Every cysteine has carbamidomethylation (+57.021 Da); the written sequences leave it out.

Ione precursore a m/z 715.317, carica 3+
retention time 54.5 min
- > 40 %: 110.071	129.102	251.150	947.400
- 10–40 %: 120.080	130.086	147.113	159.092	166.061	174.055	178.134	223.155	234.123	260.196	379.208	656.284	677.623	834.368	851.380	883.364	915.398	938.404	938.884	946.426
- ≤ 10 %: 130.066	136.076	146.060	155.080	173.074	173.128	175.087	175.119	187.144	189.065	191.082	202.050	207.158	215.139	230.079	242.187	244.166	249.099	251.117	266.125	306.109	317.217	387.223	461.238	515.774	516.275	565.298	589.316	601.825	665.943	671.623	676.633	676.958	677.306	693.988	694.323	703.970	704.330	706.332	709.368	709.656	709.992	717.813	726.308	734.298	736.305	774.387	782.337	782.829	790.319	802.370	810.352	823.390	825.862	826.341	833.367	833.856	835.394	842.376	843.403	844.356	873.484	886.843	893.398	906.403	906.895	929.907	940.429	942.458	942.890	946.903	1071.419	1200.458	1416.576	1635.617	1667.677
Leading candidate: LHQFFRDM[Oxidation]DDEESW[Dioxidation]IK (0.90)
Elemental formula: C94H134N24O32S | Theoretical neutral mass: 2142.9317 Da | Backbone bonds with an ion: 11 of 15 | Neutral mass: 2142.929 Da
Fragment annotation: immonium H (110.071) | immonium F (120.080) | y1-H2O (129.102) | y1-NH3 (130.086) | y1 (147.113) | immonium W (159.092) | a2 (223.155) | y2-H2O (242.187) | b2 (251.150) | y2 (260.196) | int HQ (266.125) | int SW[Dioxidation] (306.109) | b3 (379.208) | y3-NH3 (461.238) | y4 (565.298) | y5-NH3 (677.306) | y15+++ (677.623) | prec-CH4SO+++ (693.988) | prec-CH4SO+++ 13C (694.323) | prec-NH3+++ (709.656) | prec-NH3+++ 13C (709.992) | y11++ (736.305) | b12++ (790.319) | y6 (823.390) | b13++ (833.856) | y13++ (883.364) | y14-CH4SO++ (915.398) | y7 (938.404) | y14-NH3++ (938.884) | b14++ (942.890) | y14++ (947.400) | y9 (1200.458)

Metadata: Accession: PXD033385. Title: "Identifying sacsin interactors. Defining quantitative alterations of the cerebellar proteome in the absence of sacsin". The study covers Homo sapiens and Mus musculus. Recorded for this sample: strain: C57BL/6; material: cerebellum; genotype: Sacs knockout; extract: whole tissue lysate (8 M urea); method: Orbitrap Exploris 480. The proteins were cleaved with trypsin. Ion dissociation was performed by HCD.